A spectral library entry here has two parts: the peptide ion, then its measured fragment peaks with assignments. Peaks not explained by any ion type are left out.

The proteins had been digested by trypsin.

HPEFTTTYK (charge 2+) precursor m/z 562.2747
102.055	3	imm(E)
110.071	100	imm(H)
120.078	5	imm(F)
136.075	29	imm(Y)
147.110	24	y(1)
199.108	9	internal-PE-CO
217.112	5	b(2)-H2O
227.103	10	internal-PE
235.119	24	b(2)
292.165	2	y(2)-H2O
310.177	13	y(2)
346.151	9	b(3)-H2O
364.161	3	b(3)
374.171	5	internal-PEF
411.225	4	y(3)
475.217	4	internal-PEFT
576.263	3	internal-PEFTT
613.315	7	y(5)
695.313	6	b(6)-H2O
760.385	17	y(6)
796.361	13	b(7)-H2O
814.378	5	b(7)
871.419	6	y(7)-H2O
889.432	21	y(7)
959.430	6	b(8)-H2O
968.472	5	y(8)-H2O
986.483	66	y(8)
1123.537	35	precursor
How sure: 99%

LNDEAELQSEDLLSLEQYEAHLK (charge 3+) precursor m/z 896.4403
110.071	30	imm(H)
136.075	8	imm(Y)
260.193	9	y(2)
326.134	6	b(3)-NH3
332.109	9	internal-SED
343.162	19	b(3)
359.119	9	internal-NDE
397.252	15	y(3)
460.169	6	internal-QSED
468.295	14	y(4)
472.205	7	b(4)
597.339	12	y(5)
672.282	11	b(6)
871.421	16	y(7)-NH3
888.454	29	y(7)
913.430	6	b(8)
999.492	11	y(8)-H2O
1017.501	51	y(8)
1130.585	33	y(9)
1199.615	10	y(10)-H2O
1217.617	100	y(10)
1244.532	15	b(11)
1330.701	39	y(11)
1443.786	12	y(12)
1558.811	13	y(13)
1774.888	13	y(15)
1884.926	17	y(16)-H2O
2016.024	12	y(17)
2216.125	10	y(19)
How sure: 99%

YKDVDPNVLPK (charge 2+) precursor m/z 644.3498
101.107	1	imm(K)
129.102	100	y(1)-H2O
136.076	15	imm(Y)
212.103	6	internal-PN
244.164	52	y(2)
275.140	5	b(2)-NH3
292.166	15	b(2)
311.172	15	internal-PNV
357.251	11	y(3)
389.180	2	b(3)-H2O
407.191	11	b(3)
424.255	10	internal-PNVL
426.195	7	internal-VDPN
458.226	5	internal-KDVD
621.288	12	b(5)
667.413	46	y(6)
782.439	12	y(7)
832.384	10	b(7)
931.450	10	b(8)
996.536	51	y(9)
1044.535	11	b(9)
1124.632	16	y(10)
1287.696	11	precursor
How sure: 99%

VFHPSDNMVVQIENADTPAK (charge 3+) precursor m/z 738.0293
104.053	10	imm(M)
110.071	14	imm(H)
120.081	12	imm(F)
129.101	100	y(1)-H2O
147.114	17	y(1)
384.203	12	b(3)
416.248	11	y(4)
531.276	7	y(5)
716.356	23	y(7)
797.358	28	b(7)
827.389	9	y(8)-H2O
845.402	35	y(8)
900.399	7	a(8)
928.399	62	b(8)
958.483	30	y(9)
1027.468	53	b(9)
1069.511	17	y(10)-NH3
1086.542	15	y(10)
1126.546	19	b(10)
1185.604	15	y(11)
How sure: 99%

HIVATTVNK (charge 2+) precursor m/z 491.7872
110.071	100	imm(H)
223.156	86	a(2)
261.156	25	y(2)
332.210	7	b(3)-H2O
350.218	8	b(3)
360.222	9	y(3)
373.210	6	internal-VATT
605.340	16	b(6)-H2O
623.351	9	b(6)
633.355	12	y(6)
732.424	61	y(7)
845.510	20	y(8)
How sure: 99%